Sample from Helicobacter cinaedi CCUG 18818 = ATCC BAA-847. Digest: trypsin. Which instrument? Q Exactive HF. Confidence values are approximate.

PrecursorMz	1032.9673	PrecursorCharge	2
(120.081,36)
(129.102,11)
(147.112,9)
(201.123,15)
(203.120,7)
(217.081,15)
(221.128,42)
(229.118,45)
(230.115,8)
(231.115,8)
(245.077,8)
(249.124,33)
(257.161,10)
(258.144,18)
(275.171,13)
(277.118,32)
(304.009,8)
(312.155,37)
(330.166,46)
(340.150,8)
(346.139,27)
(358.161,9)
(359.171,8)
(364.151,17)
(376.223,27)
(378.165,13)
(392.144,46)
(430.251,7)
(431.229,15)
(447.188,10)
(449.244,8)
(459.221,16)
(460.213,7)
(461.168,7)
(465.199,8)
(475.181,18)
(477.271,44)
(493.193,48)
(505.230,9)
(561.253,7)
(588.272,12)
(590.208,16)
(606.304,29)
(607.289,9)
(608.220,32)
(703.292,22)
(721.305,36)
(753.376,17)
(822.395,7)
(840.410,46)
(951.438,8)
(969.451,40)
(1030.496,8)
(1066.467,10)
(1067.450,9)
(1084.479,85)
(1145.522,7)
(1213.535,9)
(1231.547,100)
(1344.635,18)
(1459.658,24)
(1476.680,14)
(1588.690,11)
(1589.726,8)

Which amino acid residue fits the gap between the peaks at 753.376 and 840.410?
The spacing of 87.034 matches serine (S), whose residue mass is 87.032.

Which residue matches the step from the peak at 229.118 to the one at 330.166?
The separation is 101.048, consistent with threonine (T) at residue mass 101.048.

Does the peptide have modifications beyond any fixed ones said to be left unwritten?
Yes, the peptide carries deamidation on N9.

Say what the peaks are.
| m/z | ion |
|---|---|
| 120.081 | imm. F |
| 129.102 | y1-H2O |
| 147.112 | y1 |
| 201.123 | a2 |
| 217.081 | int DT |
| 221.128 | int TF-CO |
| 229.118 | b2 |
| 230.115 | int TQ |
| 245.077 | int ED |
| 249.124 | int TF |
| 257.161 | y2-H2O |
| 258.144 | y2-NH3 |
| 275.171 | y2 |
| 277.118 | int FE |
| 312.155 | b3-H2O |
| 330.166 | b3 |
| 340.150 | int EDI-H2O |
| 346.139 | int DTF-H2O |
| 358.161 | int EDI |
| 364.151 | int DTF |
| 376.223 | y3 |
| 378.165 | int TFE |
| 392.144 | int FED |
| 459.221 | b4-H2O |
| 465.199 | int SFET |
| 477.271 | y4 |
| 493.193 | int DTFE |
| 505.230 | int FEDI |
| 588.272 | b5-H2O |
| 606.304 | y5 |
| 703.292 | b6-H2O |
| 721.305 | b6 |
| 753.376 | y6 |
| 822.395 | y7-H2O |
| 840.410 | y7 |
| 951.438 | y8-H2O |
| 969.451 | y8 |
| 1066.467 | y9-H2O |
| 1067.450 | y9-NH3 |
| 1084.479 | y9 |
| 1213.535 | y10-H2O |
| 1231.547 | y10 |
| 1344.635 | y11 |
| 1459.658 | y12 |

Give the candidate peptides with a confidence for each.
IDTFEDIFN[+0.9840]ESFETTQK
Assignment confidence: 0.99